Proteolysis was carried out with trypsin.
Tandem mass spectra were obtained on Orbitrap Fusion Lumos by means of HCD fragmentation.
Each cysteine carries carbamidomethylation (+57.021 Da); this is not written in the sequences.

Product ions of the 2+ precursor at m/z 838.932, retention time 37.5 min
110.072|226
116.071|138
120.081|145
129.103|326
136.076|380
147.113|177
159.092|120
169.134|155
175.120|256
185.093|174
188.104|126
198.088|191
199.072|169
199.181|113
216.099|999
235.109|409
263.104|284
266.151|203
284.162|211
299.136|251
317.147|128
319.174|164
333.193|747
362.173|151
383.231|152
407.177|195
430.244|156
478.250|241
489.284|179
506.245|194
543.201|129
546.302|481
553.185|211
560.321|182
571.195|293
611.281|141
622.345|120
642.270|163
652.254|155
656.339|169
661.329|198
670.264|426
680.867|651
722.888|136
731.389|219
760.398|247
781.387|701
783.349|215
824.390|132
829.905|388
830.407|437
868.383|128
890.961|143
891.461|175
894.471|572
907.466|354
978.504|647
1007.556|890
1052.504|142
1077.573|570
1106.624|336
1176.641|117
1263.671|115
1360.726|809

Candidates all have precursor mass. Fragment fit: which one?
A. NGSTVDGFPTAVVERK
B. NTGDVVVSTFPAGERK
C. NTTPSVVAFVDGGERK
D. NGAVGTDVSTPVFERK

C. Matched b and y ion counts: 1 for A, 6 for B, 15 for C and 1 for D.

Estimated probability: 0.99
Peak labels:
120.08: imm. F
129.10: y1-H2O
147.11: y1
185.09: int(PS)
188.10: a2
198.09: b2-H2O
199.07: b2-NH3
216.10: b2
266.15: int(PSV-H2O)
284.16: int(PSV)
299.14: b3-H2O
317.15: b3
362.17: int(FVD)
383.23: int(PSVV)
489.28: y4
546.30: y5
661.33: y6
680.87: y13(2+)
731.39: y14(2+)
760.40: y7
907.47: y8
978.50: y9
1077.57: y10
1176.64: y11
1263.67: y12
1360.73: y13
Probably co-isolated: ESGCHVIIGLYEGSR (2+), giving y1 175.12, y3 319.17, b5 571.20, y5 611.28, b6 670.26, y7 781.39, b7 783.35, y8 894.47, y9 1007.56, y10 1106.62